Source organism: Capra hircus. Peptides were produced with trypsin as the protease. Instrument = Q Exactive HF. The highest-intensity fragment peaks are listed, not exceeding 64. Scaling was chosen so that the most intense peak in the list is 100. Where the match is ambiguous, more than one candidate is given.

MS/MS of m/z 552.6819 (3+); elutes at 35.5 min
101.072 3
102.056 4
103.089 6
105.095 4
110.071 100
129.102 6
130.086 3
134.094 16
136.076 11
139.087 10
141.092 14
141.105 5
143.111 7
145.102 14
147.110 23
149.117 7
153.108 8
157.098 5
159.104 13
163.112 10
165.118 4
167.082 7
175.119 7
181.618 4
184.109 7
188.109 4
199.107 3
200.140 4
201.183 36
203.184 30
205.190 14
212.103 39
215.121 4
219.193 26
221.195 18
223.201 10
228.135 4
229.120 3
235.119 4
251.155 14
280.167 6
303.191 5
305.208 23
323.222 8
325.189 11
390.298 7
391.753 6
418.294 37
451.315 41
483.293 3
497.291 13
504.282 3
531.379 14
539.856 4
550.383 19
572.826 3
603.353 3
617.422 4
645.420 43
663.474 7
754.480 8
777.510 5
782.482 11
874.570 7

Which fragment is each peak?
{"451.315": "y_1 +K[iTRAQ8plex]", "550.383": "y_2 +V", "663.474": "y_3 +I", "777.510": "y_4 +N", "874.570": "y_5 +P", "418.294": "b_1 +[iTRAQ8plex]-I", "531.379": "b_2 +L", "645.420": "b_3 +N", "782.482": "b_4 +H", "497.291": "b_6²⁺ +PN", "390.298": "a_1", "617.422": "a_3", "754.480": "a_4", "325.189": "int. PNI", "110.071": "H immonium"}

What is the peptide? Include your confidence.
#1 [iTRAQ8plex]-ILNHPNIVK[iTRAQ8plex] (prob. 0.99)

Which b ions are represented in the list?
b1, b2, b3, b4 and b6.

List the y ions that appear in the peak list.
y1, y2, y3, y4 and y5.